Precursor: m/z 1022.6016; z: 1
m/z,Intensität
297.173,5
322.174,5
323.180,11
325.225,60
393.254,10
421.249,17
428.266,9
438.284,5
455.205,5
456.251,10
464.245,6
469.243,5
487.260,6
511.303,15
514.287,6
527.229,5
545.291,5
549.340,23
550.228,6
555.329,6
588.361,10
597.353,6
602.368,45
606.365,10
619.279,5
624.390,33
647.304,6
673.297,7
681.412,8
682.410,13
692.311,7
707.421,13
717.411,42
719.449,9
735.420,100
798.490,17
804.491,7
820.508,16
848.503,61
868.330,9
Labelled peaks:
m/z 322.174: b_3
m/z 325.225: internal PVK
m/z 393.254: a_4
m/z 421.249: b_4
m/z 428.266: internal KWI
m/z 511.303: internal PVKW
m/z 549.340: b_5
m/z 602.368: y_5
m/z 624.390: internal PVKWI
m/z 681.412: internal PVKWIG
m/z 707.421: a_6
m/z 717.411: b_6-18
m/z 735.420: b_6
m/z 798.490: y_7
m/z 820.508: a_7
m/z 848.503: b_7
Peptide candidates:
* [Gln->pyro-Glu]-QIPVKWIGV: secure
PTMs: cyclisation to pyroglutamate on the N-terminus; Chemical formula: C51H79N11O11; Mass error: -1.7 ppm; Matched intensity: 74%; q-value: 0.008; Organism: Homo sapiens; Precursor neutral mass: 1021.594 Da; Order taken from the database: Q1-I2, G8-V9

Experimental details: Taxonomy: Homo sapiens. Conditions of this sample: material: pancreatic islets; clinical group: non-diabetic donor; treatment: none (untreated); extract: HLA class I-bound peptides (W6/32 immunoprecipitation). The peptides were measured without protease digestion. For these measurements the instrument was timsTOF SCP.